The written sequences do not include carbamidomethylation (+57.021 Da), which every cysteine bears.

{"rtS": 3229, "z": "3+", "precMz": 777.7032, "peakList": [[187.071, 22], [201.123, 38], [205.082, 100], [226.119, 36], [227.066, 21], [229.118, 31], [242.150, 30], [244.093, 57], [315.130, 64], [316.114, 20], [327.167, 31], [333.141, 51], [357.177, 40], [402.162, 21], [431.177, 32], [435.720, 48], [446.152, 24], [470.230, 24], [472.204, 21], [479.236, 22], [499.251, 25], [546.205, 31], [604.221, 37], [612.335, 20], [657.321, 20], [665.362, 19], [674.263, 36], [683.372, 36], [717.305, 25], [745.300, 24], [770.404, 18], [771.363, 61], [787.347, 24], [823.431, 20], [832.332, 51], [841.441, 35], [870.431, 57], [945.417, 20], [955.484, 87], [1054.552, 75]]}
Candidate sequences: {"LAPQTTASANVSAQDSDIDLQDA": 0.90}
Mods: none | Theoretical neutral mass: 2330.0874 Da | Backbone bonds with an ion: 8 of 22 | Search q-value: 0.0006 | Source protein: DNA replication licensing factor MCM7 (MCM7, P38132) | Taxon: Saccharomyces cerevisiae | Residues whose order the peaks leave open: L1-T6, S12-L20, D22-A23
Interpreted peaks: y2 (205.082) | b10 (955.484) | b11 (1054.552) | y3-18 (315.130) | internal QD (244.093) | y3 (333.141) | internal DLQ (357.177) | internal DI-28 (201.123) | internal PQ (226.119) | b7 (683.372) | b9 (841.441) | internal DSDI (431.177) | internal DI (229.118) | internal PQT (327.167) | internal LQ (242.150) | internal PQTTA (499.251) | internal QDSD (446.152) | y2-18 (187.071) | internal DLQD (472.204) | internal SAQD (402.162) | b6 (612.335) | y3-17 (316.114) | b9-18 (823.431) | b7-18 (665.362) | b8 (770.404)

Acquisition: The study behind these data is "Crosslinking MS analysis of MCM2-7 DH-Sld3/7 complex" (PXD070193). Species: Saccharomyces cerevisiae. BS3-crosslinked complex, glycerol gradient purified, acetone precipitated, reduced, alkylated, LysC/trypsin digested, C18 StageTip desalted, Superdex 30 SEC fractionated; nanoLC-MS/MS on Orbitrap Fusion Lumos. Sample details: run type: fraction series; material: purified MCM2-7 double hexamer-Sld3/Sld7 protein complex; treatment: BS3 crosslinking; dose: 5 mM BS3; extract: tryptic peptides, size exclusion enriched crosslinked peptides; fraction: SEC fraction 8. Cleaved with trypsin. Recorded on Orbitrap Fusion Lumos.